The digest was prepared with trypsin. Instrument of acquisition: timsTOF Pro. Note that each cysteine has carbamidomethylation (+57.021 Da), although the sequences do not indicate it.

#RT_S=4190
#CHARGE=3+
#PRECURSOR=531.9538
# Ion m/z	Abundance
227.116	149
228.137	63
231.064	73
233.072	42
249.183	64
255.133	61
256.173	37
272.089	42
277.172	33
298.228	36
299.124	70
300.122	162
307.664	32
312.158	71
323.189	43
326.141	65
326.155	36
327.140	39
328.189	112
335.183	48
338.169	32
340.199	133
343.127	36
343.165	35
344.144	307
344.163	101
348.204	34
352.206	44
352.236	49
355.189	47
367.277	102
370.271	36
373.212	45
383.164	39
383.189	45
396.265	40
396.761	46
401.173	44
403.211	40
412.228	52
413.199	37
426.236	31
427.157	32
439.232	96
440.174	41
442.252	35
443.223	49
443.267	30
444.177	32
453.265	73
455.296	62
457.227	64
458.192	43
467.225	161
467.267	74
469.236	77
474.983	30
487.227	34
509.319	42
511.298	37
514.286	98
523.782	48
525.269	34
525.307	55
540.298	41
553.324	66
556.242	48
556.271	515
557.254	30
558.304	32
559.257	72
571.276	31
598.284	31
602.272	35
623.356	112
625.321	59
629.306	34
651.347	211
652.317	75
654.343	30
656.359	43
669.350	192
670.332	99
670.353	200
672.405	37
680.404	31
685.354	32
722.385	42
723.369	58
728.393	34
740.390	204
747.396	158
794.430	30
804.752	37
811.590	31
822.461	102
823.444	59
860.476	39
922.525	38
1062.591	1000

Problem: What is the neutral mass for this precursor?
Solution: In daltons, 1592.840, from (m/z − 1.00728) × 3.

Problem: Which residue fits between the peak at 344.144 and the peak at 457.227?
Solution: Between the peaks lies a gap of 113.083, matching leucine or isoleucine (L/I), for which the residue mass is 113.084.

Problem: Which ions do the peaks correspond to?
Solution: 556.271: y(5), 344.144: b(3), 651.347: y(6)-18, 740.390: y(7), 669.350: y(6), 467.225: internal-SELH, 227.116: y(2), 340.199: y(3), 670.332: b(7), 469.236: y(4), 326.141: b(3)-18, 457.227: b(4), 335.183: y(6)^2, 722.385: y(7)-18

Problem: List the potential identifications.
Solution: IDDLVGGLAALSELHA
Posterior probability: 0.99